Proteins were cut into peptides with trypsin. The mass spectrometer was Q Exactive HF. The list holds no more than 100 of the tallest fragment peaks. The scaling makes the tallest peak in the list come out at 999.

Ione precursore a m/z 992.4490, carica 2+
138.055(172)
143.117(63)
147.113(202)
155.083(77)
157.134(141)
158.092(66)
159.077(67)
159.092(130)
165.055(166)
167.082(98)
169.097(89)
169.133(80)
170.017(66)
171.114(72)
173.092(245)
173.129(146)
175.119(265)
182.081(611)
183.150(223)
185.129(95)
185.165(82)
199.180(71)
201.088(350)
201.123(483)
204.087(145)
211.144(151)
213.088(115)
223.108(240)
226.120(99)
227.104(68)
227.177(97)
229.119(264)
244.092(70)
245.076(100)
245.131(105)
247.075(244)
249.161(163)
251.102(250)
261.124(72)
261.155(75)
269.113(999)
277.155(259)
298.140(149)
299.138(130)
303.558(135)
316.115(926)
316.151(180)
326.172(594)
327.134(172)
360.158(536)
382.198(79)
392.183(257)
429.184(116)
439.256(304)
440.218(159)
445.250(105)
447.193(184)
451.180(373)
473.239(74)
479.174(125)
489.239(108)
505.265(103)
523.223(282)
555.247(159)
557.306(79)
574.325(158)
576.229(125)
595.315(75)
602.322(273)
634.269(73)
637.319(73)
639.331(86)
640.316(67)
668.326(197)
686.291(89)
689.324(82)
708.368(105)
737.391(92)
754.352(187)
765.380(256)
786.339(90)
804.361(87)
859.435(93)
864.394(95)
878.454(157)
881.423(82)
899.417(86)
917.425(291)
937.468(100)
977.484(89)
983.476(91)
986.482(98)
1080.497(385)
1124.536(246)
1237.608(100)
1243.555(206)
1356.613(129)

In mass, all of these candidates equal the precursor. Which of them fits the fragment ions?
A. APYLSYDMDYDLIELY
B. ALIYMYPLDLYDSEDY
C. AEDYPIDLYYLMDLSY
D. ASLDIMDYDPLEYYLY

Pick C, AEDYPIDLYYLMDLSY. Totals of matched b and y ions: 3 for A, 2 for B, 11 for C and 2 for D.

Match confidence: 99%
Peak labels: 173.092 = a(2), 182.081 = y(1), 201.088 = b(2), 251.102 = y(2)-H2O, 269.113 = y(2), 298.140 = int. DLS-H2O, 316.115 = b(3), 316.151 = int. DLS, 326.172 = int. PID, 360.158 = int. LMD, 382.198 = y(3), 392.183 = int. DLY, 439.256 = int. PIDL, 440.218 = int. LYY, 447.193 = int. MDLS, 451.180 = a(4), 479.174 = b(4), 505.265 = int. IDLY, 523.223 = int. YLMD, 555.247 = int. DLYY, 576.229 = b(5), 602.322 = int. PIDLY, 689.324 = b(6), 765.380 = int. PIDLYY, 786.339 = b(7)-H2O, 899.417 = b(8)-H2O, 917.425 = b(8), 1080.497 = b(9), 1243.555 = b(10)